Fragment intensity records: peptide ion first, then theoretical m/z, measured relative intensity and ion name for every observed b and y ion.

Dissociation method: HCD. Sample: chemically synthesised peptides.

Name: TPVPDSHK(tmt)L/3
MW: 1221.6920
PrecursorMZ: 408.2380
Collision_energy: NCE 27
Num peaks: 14
132.102 3 y1+
199.108 9 b2+
298.176 4 b3+
313.713 3 y3++
357.229 19 y4++
367.677 1 b7++
414.742 7 y5++
463.269 100 y6++
489.360 9 y2+
512.803 19 y7++
561.329 7 y8++
626.419 2 y3+
713.451 2 y4+
925.530 2 y6+

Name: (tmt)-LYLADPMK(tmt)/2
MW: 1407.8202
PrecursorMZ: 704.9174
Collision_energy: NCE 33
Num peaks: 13
343.254 21 b1+
376.276 14 y1+
506.318 16 b2+
507.316 3 y2+
604.369 100 y3+
619.402 13 b3+
690.439 10 b4+
719.396 8 y4+
790.433 10 y5+
805.466 66 b5+
903.517 6 y6+
1033.559 2 b7+
1066.580 12 y7+

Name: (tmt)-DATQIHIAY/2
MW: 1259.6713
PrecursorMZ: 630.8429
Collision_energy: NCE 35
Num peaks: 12
182.081 3 y1+
253.118 2 y2+
345.197 2 b1+
416.234 1 b2+
448.245 100 b6++
503.261 4 y4+
504.787 18 b7++
517.282 4 b3+
540.306 12 b8++
645.341 38 b4+
758.425 61 b5+
895.484 3 b6+

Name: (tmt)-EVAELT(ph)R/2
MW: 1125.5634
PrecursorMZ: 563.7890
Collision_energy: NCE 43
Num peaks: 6
175.119 69 y1+
359.213 85 b1+
458.281 73 b2+
529.318 84 b3+
658.361 100 b4+
771.445 12 b5+

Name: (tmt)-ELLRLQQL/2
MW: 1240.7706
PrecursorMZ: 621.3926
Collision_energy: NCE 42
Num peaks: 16
132.102 12 y1+
260.160 11 y2+
359.213 62 b1+
371.245 36 b4++
388.219 3 y3+
427.787 5 b5++
472.297 100 b2+
491.816 20 b6++
555.845 9 b7++
585.381 55 b3+
657.404 12 y5+
741.482 3 b4+
770.488 21 y6+
854.566 8 b5+
883.572 30 y7+
982.625 4 b6+

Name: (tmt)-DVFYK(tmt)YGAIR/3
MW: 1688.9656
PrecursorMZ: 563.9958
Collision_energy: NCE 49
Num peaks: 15
175.119 89 y1+
288.203 8 y2+
345.197 100 b1+
359.240 5 y3+
416.262 34 y4+
444.266 43 b2+
550.327 1 y7++
556.331 15 b5++
579.325 9 y5+
591.334 31 b3+
623.861 5 y8++
637.863 3 b6++
666.374 4 b7++
673.395 1 y9++
754.397 9 b4+

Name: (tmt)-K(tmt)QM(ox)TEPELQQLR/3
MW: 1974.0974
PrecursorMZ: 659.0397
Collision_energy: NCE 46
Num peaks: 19
175.119 86 y1+
288.203 14 y2+
294.218 30 b1++
358.247 34 b2++
416.262 12 y3+
431.765 3 b3++
482.289 3 b4++
544.320 13 y4+
546.810 11 b5++
587.428 16 b1+
595.336 3 b6++
657.404 48 y5+
659.857 11 b7++
715.487 10 b2+
786.447 14 y6+
883.500 100 y7+
1012.542 40 y8+
1092.612 1 b5+
1113.590 14 y9+

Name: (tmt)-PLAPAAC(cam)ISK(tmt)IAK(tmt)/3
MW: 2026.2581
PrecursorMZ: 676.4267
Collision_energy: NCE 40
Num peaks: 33
327.223 9 b1+
376.276 40 y1+
440.307 90 b2+
447.313 46 y2+
459.331 6 y4++
502.847 14 y5++
511.344 100 b3+
559.389 9 y6++
560.397 29 y3+
608.397 3 b4+
639.404 12 y7++
674.923 12 y8++
679.434 16 b5+
710.442 6 y9++
734.442 17 b10++
750.471 18 b6+
758.968 90 y10++
790.984 9 b11++
794.486 30 y11++
826.502 4 b12++
851.029 5 y12++
910.502 15 b7+
917.655 10 y4+
1004.687 26 y5+
1023.586 7 b8+
1110.618 4 b9+
1117.771 9 y6+
1277.802 10 y7+
1348.839 6 y8+
1419.876 4 y9+
1516.929 23 y10+
1587.966 2 y11+
1701.050 2 y12+

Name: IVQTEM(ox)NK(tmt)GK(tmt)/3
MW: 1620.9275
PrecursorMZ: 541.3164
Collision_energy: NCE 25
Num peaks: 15
213.160 33 b2+
341.218 19 b3+
376.276 4 y1+
395.781 12 y3++
433.297 30 y2+
442.266 4 b4+
452.803 21 y4++
526.320 34 y5++
571.309 2 b5+
590.842 31 y6++
595.326 10 b8++
641.365 99 y7++
705.395 100 y8++
718.344 2 b6+
754.929 10 y9++